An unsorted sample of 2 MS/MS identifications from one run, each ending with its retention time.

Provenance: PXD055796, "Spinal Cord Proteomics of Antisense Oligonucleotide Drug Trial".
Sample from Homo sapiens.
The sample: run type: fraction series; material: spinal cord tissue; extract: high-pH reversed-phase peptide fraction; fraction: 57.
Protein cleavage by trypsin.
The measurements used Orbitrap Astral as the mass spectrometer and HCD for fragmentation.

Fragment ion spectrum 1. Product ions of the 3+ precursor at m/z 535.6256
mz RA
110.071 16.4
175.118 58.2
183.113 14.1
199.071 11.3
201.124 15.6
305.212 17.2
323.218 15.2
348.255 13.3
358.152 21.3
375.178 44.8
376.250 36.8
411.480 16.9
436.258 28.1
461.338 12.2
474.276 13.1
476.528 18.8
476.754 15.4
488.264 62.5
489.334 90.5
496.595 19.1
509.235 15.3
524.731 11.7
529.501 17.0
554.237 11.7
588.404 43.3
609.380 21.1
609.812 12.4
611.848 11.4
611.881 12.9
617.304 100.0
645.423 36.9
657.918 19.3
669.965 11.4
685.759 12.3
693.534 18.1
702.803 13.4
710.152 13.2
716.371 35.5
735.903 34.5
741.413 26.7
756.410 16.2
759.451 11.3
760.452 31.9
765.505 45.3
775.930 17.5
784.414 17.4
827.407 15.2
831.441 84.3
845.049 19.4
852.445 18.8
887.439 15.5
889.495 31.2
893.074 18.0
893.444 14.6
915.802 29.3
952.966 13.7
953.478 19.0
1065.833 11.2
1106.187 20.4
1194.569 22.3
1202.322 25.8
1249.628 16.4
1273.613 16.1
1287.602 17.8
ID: (+304.21)-ALVGDEVELPCR 0.99
Explained peaks: 175.118: y1, 375.178: y3, 488.264: y4, 617.304: y5, 716.371: y6, 509.235: y9++, 376.250: b1, 489.334: b2, 588.404: b3, 645.423: b4, 760.452: b5, 889.495: b6, 358.152: y3-NH3, 827.407: y7-H2O, 348.255: a1, 461.338: a2, 305.212: intact tag
Recorded at 7.6 min

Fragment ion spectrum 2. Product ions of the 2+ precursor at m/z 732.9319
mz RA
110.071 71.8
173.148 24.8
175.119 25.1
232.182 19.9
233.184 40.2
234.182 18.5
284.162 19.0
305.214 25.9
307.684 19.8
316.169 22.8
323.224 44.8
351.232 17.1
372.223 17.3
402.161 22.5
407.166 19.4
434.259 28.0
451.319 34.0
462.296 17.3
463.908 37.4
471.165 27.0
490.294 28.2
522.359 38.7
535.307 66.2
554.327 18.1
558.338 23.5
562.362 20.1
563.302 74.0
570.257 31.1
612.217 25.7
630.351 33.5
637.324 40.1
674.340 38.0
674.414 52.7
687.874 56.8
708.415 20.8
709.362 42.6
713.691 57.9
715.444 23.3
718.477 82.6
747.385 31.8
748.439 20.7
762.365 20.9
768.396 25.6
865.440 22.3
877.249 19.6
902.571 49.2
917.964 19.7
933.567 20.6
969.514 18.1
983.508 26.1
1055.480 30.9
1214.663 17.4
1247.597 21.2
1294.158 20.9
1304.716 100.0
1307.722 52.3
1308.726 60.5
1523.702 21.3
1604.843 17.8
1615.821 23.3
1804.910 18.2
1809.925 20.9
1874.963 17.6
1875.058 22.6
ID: (+304.21)-EEPSPVK(+304.21)A 0.95
Explained peaks: 522.359: y2, 718.477: y4, 902.571: y6, 434.259: b1, 563.302: b2, 747.385: b4, 351.232: y4-NH3++, 535.307: a2, 305.214: intact tag
Recorded at 2.8 min